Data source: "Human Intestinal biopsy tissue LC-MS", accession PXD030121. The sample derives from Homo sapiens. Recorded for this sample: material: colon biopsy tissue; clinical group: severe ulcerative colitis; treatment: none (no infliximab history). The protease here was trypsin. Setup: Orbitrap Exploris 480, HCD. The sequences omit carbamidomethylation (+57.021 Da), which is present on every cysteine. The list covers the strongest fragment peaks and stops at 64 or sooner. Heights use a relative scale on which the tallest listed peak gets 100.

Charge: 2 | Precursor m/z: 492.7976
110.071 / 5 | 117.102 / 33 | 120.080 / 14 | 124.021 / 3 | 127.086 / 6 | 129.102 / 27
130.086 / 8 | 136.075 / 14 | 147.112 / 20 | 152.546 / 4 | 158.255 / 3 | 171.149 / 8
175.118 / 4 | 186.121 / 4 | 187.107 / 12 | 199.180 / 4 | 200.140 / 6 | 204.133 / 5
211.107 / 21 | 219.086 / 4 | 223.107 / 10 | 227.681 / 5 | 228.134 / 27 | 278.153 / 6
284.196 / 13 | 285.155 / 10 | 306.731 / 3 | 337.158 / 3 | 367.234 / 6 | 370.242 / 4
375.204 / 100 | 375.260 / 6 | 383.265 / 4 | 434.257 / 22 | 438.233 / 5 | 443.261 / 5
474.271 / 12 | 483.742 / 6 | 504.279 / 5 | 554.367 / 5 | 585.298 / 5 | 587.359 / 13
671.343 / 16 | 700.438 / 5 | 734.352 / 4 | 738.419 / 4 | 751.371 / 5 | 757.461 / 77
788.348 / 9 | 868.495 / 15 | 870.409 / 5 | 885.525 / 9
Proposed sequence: VQGLLVPMK [0.99]
Modifications: none | Molecular formula: C45H81N11O11S | Calculated monoisotopic mass: 983.5838 Da | Precursor mass error: -3.2 ppm | Intensity explained: 60% | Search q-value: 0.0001
Fragment matches:
110.071 / 5 ? | 117.102 / 33 ? | 120.080 / 14 ? | 124.021 / 3 ? | 127.086 / 6 ? | 129.102 / 27 y1-H2O
130.086 / 8 y1-NH3 | 136.075 / 14 ? | 147.112 / 20 y1 | 152.546 / 4 ? | 158.255 / 3 ? | 171.149 / 8 ?
175.118 / 4 ? | 186.121 / 4 ? | 187.107 / 12 ? | 199.180 / 4 ? | 200.140 / 6 a2 | 204.133 / 5 ?
211.107 / 21 b2-NH3 | 219.086 / 4 ? | 223.107 / 10 ? | 227.681 / 5 ? | 228.134 / 27 b2 | 278.153 / 6 y2
284.196 / 13 int. GLL | 285.155 / 10 b3 | 306.731 / 3 ? | 337.158 / 3 ? | 367.234 / 6 ? | 370.242 / 4 ?
375.204 / 100 y3 | 375.260 / 6 ? | 383.265 / 4 int. GLLV | 434.257 / 22 ? | 438.233 / 5 ? | 443.261 / 5 y8++
474.271 / 12 y4 | 483.742 / 6 ? | 504.279 / 5 ? | 554.367 / 5 ? | 585.298 / 5 ? | 587.359 / 13 y5
671.343 / 16 ? | 700.438 / 5 y6 | 734.352 / 4 ? | 738.419 / 4 ? | 751.371 / 5 ? | 757.461 / 77 y7
788.348 / 9 ? | 868.495 / 15 y8-NH3 | 870.409 / 5 ? | 885.525 / 9 y8